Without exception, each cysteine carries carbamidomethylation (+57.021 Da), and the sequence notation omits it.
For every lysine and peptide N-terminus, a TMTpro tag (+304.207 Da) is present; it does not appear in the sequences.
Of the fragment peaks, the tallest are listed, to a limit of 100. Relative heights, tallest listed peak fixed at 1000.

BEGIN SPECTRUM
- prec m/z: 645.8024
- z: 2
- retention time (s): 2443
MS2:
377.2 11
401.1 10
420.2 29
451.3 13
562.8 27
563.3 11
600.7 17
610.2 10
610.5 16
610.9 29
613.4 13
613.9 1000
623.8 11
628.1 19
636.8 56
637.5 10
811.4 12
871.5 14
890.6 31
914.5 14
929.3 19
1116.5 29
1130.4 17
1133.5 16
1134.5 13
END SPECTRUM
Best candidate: DM[+15.9949]AFESDR (90%)
Formula: C47[13C]7H84N12[15N]2O20S
Theoretical neutral mass: 1289.5883 Da
Backbone bonds with an ion: 3 of 7
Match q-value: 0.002
From protein: Inosine-5'-monophosphate dehydrogenase (guaB, A0A291QED6)
Organism: Streptomyces formicae
Order not shown by the fragments: M2-E5, S6-D7
Ions assigned: 377.2 [y3] | 420.2 [b1] | 636.8 [p-H2O 2+] | 914.5 [b5] | 1116.5 [b7]

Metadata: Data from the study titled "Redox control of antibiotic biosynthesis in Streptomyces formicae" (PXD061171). Sample organism: Streptomyces formicae. Sample details: material: whole-cell biomass; medium: SFM agar; time: 5 days growth. Cleavage enzyme: trypsin. Instrument: Orbitrap Eclipse (fragmentation by CID). Low-resolution MS/MS; allow 0.5 m/z on fragment masses.